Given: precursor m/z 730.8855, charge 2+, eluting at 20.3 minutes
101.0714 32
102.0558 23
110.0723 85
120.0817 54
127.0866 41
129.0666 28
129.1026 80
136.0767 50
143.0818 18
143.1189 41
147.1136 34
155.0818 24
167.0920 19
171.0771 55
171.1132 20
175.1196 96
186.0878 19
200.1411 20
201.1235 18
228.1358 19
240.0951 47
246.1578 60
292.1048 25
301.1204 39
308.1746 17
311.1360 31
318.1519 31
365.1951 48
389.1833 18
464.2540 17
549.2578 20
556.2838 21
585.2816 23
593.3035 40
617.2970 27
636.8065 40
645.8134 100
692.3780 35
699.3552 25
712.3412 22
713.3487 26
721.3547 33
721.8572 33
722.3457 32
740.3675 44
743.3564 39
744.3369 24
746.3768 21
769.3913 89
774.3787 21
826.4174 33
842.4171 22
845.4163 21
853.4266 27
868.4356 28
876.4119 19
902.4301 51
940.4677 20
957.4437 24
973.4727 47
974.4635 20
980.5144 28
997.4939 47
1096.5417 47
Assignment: GIH[+57.0215]VEVPPAEAER
Assignment confidence: 50%
Also possible: [+57.0215]-GIHVEVPPAEAER (prob. 10%); another sequence or form (prob. 40%)
Neutral mass: 1459.756 Da
Annotated peaks for the leading candidate: 102.0558 (immonium E), 110.0723 (immonium H), 143.1189 (a2), 171.1132 (b2), 175.1196 (y1), 365.1951 (b3), 464.2540 (b4), 593.3035 (b5), 645.8134 (y11^2+), 692.3780 (b6), 769.3913 (y7), 868.4356 (y8), 997.4939 (y9), 1096.5417 (y10)

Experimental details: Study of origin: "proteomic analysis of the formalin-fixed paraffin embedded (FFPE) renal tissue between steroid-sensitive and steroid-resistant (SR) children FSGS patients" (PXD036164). The analysed material came from Homo sapiens. Sample conditions: material: kidney biopsy, formalin-fixed paraffin-embedded; clinical group: focal segmental glomerulosclerosis (children). Proteolytic enzyme: trypsin. Fragmentation was carried out by HCD, with Q Exactive HF as the instrument.